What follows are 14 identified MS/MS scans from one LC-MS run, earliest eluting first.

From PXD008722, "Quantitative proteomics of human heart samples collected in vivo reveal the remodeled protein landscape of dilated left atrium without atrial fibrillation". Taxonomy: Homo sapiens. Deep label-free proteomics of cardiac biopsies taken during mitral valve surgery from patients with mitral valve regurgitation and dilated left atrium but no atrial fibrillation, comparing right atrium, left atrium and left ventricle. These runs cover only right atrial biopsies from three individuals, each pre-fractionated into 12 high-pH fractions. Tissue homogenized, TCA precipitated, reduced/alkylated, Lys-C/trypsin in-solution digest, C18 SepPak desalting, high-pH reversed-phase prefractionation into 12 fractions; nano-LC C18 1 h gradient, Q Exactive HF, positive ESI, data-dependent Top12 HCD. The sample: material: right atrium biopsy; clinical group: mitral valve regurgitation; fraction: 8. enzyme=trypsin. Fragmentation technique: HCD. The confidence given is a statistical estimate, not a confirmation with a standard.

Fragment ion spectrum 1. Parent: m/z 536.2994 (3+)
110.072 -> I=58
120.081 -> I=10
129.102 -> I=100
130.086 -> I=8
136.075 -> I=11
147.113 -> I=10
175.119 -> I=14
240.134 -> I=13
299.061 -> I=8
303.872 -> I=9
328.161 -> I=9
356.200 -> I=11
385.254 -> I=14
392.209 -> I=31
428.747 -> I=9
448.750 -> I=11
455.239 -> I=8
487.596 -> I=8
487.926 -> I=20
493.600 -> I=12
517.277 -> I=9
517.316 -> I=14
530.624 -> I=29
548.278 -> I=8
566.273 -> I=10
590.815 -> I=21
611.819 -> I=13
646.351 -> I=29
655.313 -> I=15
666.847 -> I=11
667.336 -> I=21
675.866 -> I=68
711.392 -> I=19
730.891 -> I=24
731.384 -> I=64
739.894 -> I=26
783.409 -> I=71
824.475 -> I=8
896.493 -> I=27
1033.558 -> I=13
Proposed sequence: KQGIFHIHEVRDK (prob. 99%)
Precursor error: +1.5 ppm
Assigned peaks: 147.113: y1 +K; 646.351: y5; 783.409: y6 +H; 392.209: y6++; 896.493: y7 +I; 448.750: y7++; 1033.558: y8 +H; 517.277: y8++; 590.815: y9++ +F; 675.866: y11++ +GI; 739.894: y12++ +Q; 493.600: y12+++; 711.392: b6; 356.200: b6++; 824.475: b7 +I; 730.891: b12++; 129.102: y1-H2O; 130.086: y1-NH3; 731.384: y12-NH3++; 240.134: b2-NH3; 120.081: b2-H2O++; 530.624: parent-NH3+++; 455.239: internal-GIFH; 110.072: imm. H

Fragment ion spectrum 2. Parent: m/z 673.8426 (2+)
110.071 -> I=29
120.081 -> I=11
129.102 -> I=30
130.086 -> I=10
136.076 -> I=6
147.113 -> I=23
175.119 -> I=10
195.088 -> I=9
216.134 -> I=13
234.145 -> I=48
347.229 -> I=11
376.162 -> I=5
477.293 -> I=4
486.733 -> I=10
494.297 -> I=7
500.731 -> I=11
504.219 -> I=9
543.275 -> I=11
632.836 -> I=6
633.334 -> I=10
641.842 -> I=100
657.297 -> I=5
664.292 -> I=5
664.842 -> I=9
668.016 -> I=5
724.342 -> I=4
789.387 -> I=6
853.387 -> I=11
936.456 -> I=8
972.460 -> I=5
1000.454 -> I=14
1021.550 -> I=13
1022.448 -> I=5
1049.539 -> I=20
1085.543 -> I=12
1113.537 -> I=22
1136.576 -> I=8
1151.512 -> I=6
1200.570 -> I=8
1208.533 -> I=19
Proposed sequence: RKM[+15.9949]YEEFLSK (prob. 99%)
Precursor error: +0.5 ppm
Assigned peaks: 147.113: y1 +K; 234.145: y2 +S; 347.229: y3 +L; 494.297: y4 +F; 724.342: b5; 853.387: b6 +E; 1000.454: b7 +F; 500.731: b7++; 1113.537: b8 +L; 1200.570: b9 +S; 129.102: y1-H2O; 130.086: y1-NH3; 216.134: y2-H2O; 789.387: b6-CH4SO; 936.456: b7-CH4SO; 1049.539: b8-CH4SO; 1136.576: b9-CH4SO; 972.460: a7; 1085.543: a8; 641.842: parent-CH4SO++; 664.842: parent-H2O++; 120.081: imm. F; 136.076: imm. Y

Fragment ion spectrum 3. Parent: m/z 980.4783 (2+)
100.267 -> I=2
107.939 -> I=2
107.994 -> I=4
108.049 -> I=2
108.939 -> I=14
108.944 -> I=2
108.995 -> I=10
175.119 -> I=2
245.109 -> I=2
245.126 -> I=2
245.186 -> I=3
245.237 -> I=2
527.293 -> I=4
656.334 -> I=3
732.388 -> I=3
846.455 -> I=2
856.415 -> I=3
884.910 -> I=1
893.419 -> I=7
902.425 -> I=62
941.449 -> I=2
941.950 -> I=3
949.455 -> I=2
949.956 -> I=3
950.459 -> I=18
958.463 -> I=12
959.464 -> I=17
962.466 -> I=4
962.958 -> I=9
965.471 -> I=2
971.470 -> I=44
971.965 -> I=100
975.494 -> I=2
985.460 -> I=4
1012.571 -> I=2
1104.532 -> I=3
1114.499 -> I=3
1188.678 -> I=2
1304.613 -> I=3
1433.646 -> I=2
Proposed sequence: RQLEEAEEEATRANASR (prob. 90%)
Precursor error: +0.7 ppm
Assigned peaks: 175.119: y1 +R; 846.455: y8; 975.494: y9 +E; 1104.532: y10 +E; 1304.613: y12 +AE; 1433.646: y13 +E; 902.425: y16++ +QLE; 527.293: b4; 656.334: b5 +E; 856.415: b7 +AE; 985.460: b8 +E; 1114.499: b9 +E; 893.419: b16++; 245.126: y2-NH3; 958.463: y9-NH3; 884.910: b16-NH3++; 971.470: parent-H2O++; 971.965: parent-NH3++

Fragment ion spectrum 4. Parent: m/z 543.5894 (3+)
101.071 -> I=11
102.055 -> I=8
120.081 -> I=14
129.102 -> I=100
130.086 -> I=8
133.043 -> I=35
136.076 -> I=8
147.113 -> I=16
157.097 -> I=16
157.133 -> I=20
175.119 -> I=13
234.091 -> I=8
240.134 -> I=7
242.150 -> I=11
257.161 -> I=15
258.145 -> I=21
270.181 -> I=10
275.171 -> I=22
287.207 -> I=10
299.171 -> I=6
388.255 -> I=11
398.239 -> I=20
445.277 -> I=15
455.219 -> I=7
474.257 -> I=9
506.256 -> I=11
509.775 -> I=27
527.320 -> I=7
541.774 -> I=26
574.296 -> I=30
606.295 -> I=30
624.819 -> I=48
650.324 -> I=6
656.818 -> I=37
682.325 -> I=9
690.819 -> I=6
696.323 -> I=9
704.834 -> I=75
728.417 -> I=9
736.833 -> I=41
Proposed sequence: GVC[+57.0215]TEAGM[+15.9949]YALRER (prob. 90%)
Precursor error: +1.0 ppm
Assigned peaks: 175.119: y1 +R; 506.256: y8++; 541.774: y9++ +A; 606.295: y10++ +E; 656.818: y11++ +T; 736.833: y12++ +C[+57.0215]; 157.097: b2 +GV; 474.257: y8-CH4SO++; 509.775: y9-CH4SO++; 574.296: y10-CH4SO++; 624.819: y11-CH4SO++; 704.834: y12-CH4SO++; 129.102: a2; 102.055: imm. E; 133.043: imm. C(cam); 136.076: imm. Y

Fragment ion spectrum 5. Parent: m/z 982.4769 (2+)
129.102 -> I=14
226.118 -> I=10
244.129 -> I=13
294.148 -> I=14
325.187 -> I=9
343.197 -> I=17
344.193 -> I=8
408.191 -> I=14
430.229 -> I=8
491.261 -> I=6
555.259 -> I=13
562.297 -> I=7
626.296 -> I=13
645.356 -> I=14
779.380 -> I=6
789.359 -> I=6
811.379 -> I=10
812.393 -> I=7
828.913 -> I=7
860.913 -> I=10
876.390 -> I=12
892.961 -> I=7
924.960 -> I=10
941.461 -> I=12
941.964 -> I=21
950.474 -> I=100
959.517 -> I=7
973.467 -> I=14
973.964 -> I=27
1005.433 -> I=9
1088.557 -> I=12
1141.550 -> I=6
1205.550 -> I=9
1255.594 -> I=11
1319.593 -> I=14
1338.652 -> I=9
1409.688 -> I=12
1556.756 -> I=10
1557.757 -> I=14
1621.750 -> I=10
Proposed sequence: DKVSSKNSLESYAFNM[+15.9949]K (prob. 99%)
Precursor error: +1.8 ppm
Assigned peaks: 294.148: y2 +M[+15.9949]K; 408.191: y3 +N; 555.259: y4 +F; 626.296: y5 +A; 789.359: y6 +Y; 876.390: y7 +S; 1005.433: y8 +E; 1205.550: y10 +SL; 1319.593: y11 +N; 1621.750: y14 +SSK; 811.379: y14++; 860.913: y15++ +V; 924.960: y16++ +K; 244.129: b2 +DK; 343.197: b3 +V; 430.229: b4 +S; 645.356: b6 +SK; 959.517: b9 +NSL; 1088.557: b10 +E; 1338.652: b12 +SY; 1409.688: b13 +A; 1556.756: b14 +F; 129.102: y1-H2O; 344.193: y3-CH4SO; 491.261: y4-CH4SO; 562.297: y5-CH4SO; 812.393: y7-CH4SO; 1141.550: y10-CH4SO; 1255.594: y11-CH4SO; 1557.757: y14-CH4SO; 779.380: y14-CH4SO++; 828.913: y15-CH4SO++; 892.961: y16-CH4SO++; 226.118: b2-H2O; 325.187: b3-H2O; 950.474: parent-CH4SO++; 973.467: parent-H2O++; 973.964: parent-NH3++

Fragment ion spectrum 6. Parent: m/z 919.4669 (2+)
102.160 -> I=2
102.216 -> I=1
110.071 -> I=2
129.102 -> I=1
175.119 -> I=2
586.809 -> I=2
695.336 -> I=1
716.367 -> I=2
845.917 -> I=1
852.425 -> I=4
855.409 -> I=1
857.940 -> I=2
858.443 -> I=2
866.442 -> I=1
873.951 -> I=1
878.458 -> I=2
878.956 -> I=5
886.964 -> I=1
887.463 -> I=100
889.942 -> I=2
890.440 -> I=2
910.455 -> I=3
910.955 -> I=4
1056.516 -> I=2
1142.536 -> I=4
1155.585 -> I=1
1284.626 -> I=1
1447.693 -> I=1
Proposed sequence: LM[+15.9949]IYEVSNRPSGVSNR (prob. 90%)
Precursor error: +2.2 ppm
Assigned peaks: 175.119: y1 +R; 716.367: y7; 586.809: y11++; 852.425: b7; 1056.516: y10-NH3; 1155.585: y11-NH3; 1284.626: y12-NH3; 1447.693: y13-NH3; 887.463: parent-CH4SO++; 910.455: parent-H2O++; 910.955: parent-NH3++

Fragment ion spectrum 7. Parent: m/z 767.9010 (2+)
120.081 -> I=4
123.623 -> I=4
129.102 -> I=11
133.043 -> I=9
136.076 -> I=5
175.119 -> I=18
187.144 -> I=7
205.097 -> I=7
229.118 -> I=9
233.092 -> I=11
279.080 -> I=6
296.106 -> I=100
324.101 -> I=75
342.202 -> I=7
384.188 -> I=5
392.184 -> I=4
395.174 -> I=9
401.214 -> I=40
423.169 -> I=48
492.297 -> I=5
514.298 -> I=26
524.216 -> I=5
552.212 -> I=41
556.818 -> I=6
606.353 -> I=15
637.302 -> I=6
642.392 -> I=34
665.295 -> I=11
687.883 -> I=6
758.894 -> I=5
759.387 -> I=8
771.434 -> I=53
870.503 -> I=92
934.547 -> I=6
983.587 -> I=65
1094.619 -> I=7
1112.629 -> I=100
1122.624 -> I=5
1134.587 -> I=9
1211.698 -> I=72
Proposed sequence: C[+57.0215]YVEIVEKLPER (prob. 99%)
Precursor error: +0.9 ppm
Assigned peaks: 175.119: y1 +R; 401.214: y3 +PE; 514.298: y4 +L; 642.392: y5 +K; 771.434: y6 +E; 870.503: y7 +V; 983.587: y8 +I; 492.297: y8++; 1112.629: y9 +E; 556.818: y9++; 1211.698: y10 +V; 606.353: y10++; 687.883: y11++ +Y; 324.101: b2 +C[+57.0215]Y; 423.169: b3 +V; 552.212: b4 +E; 665.295: b5 +I; 1134.587: b9; 384.188: y3-NH3; 1094.619: y9-H2O; 133.043: a1; 296.106: a2; 395.174: a3; 524.216: a4; 637.302: a5; 758.894: parent-H2O++; 759.387: parent-NH3++; 229.118: internal-VE; 342.202: internal-VEI; 392.184: internal-YVE; 136.076: imm. Y

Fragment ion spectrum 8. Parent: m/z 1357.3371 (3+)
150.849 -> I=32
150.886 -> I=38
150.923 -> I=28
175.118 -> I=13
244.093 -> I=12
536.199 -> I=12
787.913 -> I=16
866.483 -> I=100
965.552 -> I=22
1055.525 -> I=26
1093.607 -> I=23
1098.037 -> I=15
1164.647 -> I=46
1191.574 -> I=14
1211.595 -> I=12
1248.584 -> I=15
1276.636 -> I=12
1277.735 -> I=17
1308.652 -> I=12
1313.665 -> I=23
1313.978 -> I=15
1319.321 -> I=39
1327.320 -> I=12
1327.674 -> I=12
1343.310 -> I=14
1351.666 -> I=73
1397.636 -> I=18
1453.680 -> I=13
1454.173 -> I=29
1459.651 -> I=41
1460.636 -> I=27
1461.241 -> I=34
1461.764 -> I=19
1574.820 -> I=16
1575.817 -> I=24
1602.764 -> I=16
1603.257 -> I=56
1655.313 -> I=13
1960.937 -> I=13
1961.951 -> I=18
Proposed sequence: DQYELLC[+57.0215]LDNTRKPVDEYKDC[+57.0215]HLAQVPSHTVVAR (prob. 90%)
Precursor error: +2.7 ppm
Assigned peaks: 175.118: y1 +R; 866.483: y8; 965.552: y9 +V; 1093.607: y10 +Q; 1164.647: y11 +A; 1277.735: y12 +L; 1574.820: y14 +C[+57.0215]H; 787.913: y14++; 1055.525: y18++; 244.093: b2 +DQ; 536.199: b4 +YE; 1960.937: b16; 1248.584: b20++; 1453.680: b23++ +C[+57.0215]HL; 1602.764: b26++ +AQV; 1351.666: parent-NH3+++; 1454.173: b23++ isotope; 1575.817: y14 isotope; 1603.257: b26++ isotope; 1961.951: b16 isotope

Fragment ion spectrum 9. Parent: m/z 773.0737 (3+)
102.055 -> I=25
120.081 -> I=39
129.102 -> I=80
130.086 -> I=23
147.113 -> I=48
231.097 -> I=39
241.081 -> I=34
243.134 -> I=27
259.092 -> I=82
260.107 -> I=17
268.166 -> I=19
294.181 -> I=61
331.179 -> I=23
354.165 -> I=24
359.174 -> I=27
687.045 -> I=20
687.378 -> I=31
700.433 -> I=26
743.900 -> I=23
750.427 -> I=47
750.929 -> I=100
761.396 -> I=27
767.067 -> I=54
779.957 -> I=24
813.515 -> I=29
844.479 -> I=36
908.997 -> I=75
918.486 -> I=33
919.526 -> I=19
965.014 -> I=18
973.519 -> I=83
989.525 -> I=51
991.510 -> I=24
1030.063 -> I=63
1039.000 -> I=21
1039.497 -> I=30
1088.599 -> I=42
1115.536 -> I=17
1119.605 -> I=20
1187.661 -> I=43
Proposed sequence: EELEEEQRVQKEQLAAIFK (prob. 90%)
Precursor error: +1.3 ppm
Assigned peaks: 147.113: y1 +K; 294.181: y2 +F; 919.526: y8; 779.957: y13++; 844.479: y14++ +E; 908.997: y15++ +E; 973.519: y16++ +E; 1030.063: y17++ +L; 687.045: y17+++; 259.092: b2 +EE; 129.102: y1-H2O; 130.086: y1-NH3; 965.014: y16-NH3++; 241.081: b2-H2O; 354.165: b3-H2O; 102.055: a1; 231.097: a2; 767.067: parent-H2O+++; 243.134: internal-EL; 120.081: imm. F; 687.378: y17+++ isotope

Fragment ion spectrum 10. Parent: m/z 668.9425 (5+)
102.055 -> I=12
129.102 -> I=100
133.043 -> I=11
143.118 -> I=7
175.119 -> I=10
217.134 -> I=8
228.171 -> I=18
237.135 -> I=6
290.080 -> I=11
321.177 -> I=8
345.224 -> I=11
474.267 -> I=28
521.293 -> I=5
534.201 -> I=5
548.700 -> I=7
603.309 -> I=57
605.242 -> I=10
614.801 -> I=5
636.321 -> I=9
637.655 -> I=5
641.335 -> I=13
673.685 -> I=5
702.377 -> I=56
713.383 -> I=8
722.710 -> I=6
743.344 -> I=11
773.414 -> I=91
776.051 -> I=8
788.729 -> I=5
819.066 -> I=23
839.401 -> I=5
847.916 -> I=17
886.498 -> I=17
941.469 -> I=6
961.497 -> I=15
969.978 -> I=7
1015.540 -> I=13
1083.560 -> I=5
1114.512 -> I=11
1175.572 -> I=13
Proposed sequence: VKPDRTGVVTDGVKHSMNPFC[+57.0215]EIAVEEAVR (prob. 90%)
Precursor error: +1.7 ppm
Assigned peaks: 175.119: y1 +R; 345.224: y3 +AV; 474.267: y4 +E; 603.309: y5 +E; 702.377: y6 +V; 773.414: y7 +A; 886.498: y8 +I; 1015.540: y9 +E; 1175.572: y10 +C[+57.0215]; 228.171: b2 +VK; 961.497: b18++; 641.335: b18+++; 673.685: b19+++ +P; 1083.560: b20++ +F; 722.710: b20+++; 776.051: b21+++ +C[+57.0215]; 819.066: b22+++ +E; 290.080: internal-C[+57.0215]E; 534.201: internal-PFC[+57.0215]E; 102.055: imm. E; 133.043: imm. C(cam)

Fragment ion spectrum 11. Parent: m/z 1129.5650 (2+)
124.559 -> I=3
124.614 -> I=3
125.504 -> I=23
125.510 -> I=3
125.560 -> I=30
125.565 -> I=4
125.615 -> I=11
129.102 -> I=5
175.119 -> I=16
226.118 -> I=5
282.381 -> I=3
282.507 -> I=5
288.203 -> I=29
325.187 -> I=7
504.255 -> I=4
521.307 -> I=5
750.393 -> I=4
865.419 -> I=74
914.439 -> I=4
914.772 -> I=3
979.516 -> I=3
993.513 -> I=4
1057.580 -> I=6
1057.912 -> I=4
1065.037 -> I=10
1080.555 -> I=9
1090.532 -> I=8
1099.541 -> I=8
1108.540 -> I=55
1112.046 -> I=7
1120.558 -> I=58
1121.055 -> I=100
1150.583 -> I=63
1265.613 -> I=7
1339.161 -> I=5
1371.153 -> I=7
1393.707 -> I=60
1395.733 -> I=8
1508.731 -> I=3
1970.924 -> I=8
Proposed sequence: EAFRVFDKDGNGYISAAELR (prob. 90%)
Precursor error: +1.2 ppm
Assigned peaks: 175.119: y1 +R; 288.203: y2 +L; 979.516: y9; 1150.583: y11 +GN; 1265.613: y12 +D; 1393.707: y13 +K; 1508.731: y14 +D; 1065.037: y19++; 504.255: b4; 750.393: b6 +VF; 865.419: b7 +D; 993.513: b8 +K; 1108.540: b9 +D; 1970.924: b18; 1090.532: b9-H2O; 1120.558: parent-H2O++; 1121.055: parent-NH3++

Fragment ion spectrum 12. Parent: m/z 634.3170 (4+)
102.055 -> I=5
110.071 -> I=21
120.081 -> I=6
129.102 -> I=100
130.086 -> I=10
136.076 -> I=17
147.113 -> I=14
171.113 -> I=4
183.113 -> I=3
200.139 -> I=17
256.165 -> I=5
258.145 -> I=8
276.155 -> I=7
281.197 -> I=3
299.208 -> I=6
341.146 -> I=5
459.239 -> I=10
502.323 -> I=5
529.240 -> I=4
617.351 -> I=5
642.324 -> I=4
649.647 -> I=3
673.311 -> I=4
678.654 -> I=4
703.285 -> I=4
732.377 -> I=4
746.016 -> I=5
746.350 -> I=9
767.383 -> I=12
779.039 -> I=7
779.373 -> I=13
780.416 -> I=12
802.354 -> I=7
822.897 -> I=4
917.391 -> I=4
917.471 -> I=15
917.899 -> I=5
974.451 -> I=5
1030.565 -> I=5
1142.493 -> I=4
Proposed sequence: AKVAMSHFEPNEYIHYDLLEK (prob. 99%)
Precursor error: +3.1 ppm
Assigned peaks: 147.113: y1 +K; 276.155: y2 +E; 502.323: y4 +LL; 617.351: y5 +D; 780.416: y6 +Y; 917.471: y7 +H; 459.239: y7++; 1030.565: y8 +I; 767.383: y12++; 649.647: y15+++ +HFE; 678.654: y16+++ +S; 746.016: y18+++ +AM; 779.039: y19+++ +V; 200.139: b2 +AK; 299.208: b3 +V; 129.102: y1-H2O; 130.086: y1-NH3; 258.145: y2-H2O; 822.897: y13-H2O++; 183.113: b2-NH3; 281.197: b3-H2O; 171.113: internal-VA; 341.146: internal-EPN; 529.240: internal-IHYD; 102.055: imm. E; 110.071: imm. H; 120.081: imm. F; 136.076: imm. Y; 746.350: y18+++ isotope; 779.373: y19+++ isotope

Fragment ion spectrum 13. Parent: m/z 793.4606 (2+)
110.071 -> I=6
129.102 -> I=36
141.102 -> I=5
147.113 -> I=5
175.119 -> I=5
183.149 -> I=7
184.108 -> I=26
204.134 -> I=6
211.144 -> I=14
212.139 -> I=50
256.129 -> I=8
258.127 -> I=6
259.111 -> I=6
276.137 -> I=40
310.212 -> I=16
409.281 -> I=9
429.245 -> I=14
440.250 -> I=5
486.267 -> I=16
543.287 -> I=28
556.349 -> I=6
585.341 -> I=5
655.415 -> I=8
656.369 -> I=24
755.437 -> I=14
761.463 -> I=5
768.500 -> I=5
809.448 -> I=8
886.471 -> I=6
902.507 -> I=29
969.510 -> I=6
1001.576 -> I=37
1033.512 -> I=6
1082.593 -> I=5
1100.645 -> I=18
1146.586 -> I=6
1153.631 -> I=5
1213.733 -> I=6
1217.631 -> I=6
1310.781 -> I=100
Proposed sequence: M[+15.9949]KPLVVFVLGGPGAGK (prob. 99%)
Precursor error: +0.3 ppm
Assigned peaks: 147.113: y1 +K; 204.134: y2 +G; 429.245: y5 +PGA; 543.287: y7 +GG; 656.369: y8 +L; 755.437: y9 +V; 902.507: y10 +F; 1001.576: y11 +V; 1213.733: y13 +LV; 1310.781: y14 +P; 276.137: b2 +M[+15.9949]K; 585.341: b5 +PLV; 1100.645: b10; 129.102: y1-H2O; 212.139: b2-CH4SO; 258.127: b2-H2O; 259.111: b2-NH3; 761.463: parent-CH4SO++; 183.149: internal-PL-CO; 211.144: internal-PL; 310.212: internal-PLV; 409.281: internal-PLVV; 556.349: internal-PLVVF; 655.415: internal-PLVVFV

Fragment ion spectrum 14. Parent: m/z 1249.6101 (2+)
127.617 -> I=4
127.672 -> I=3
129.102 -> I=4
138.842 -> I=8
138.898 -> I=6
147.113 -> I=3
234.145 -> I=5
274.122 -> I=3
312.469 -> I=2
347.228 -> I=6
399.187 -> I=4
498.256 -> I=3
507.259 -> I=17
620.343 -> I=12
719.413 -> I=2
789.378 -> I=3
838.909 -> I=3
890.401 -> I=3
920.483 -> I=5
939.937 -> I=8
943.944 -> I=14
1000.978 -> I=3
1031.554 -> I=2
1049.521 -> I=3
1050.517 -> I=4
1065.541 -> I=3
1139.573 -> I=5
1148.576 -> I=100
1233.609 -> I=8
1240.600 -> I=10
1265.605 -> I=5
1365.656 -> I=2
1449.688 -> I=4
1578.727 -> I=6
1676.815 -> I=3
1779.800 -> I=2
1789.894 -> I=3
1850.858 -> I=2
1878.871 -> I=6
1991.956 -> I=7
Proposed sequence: SDPVVSYRETVSEESNVLC[+57.0215]LSK (prob. 99%)
Precursor error: +2.0 ppm
Assigned peaks: 147.113: y1 +K; 234.145: y2 +S; 347.228: y3 +L; 507.259: y4 +C[+57.0215]; 620.343: y5 +L; 719.413: y6 +V; 920.483: y8 +SN; 1049.521: y9 +E; 1265.605: y11 +SE; 1000.978: y17++; 1050.517: y18++ +V; 1148.576: y20++ +PV; 399.187: b4; 498.256: b5 +V; 1233.609: b11; 1449.688: b13 +SE; 1578.727: b14 +E; 1779.800: b16 +SN; 890.401: b16++; 1878.871: b17 +V; 939.937: b17++; 1991.956: b18 +L; 129.102: y1-H2O; 789.378: y14-NH3++; 1139.573: y20-H2O++; 1240.600: parent-H2O++; 274.122: internal-LC[+57.0215]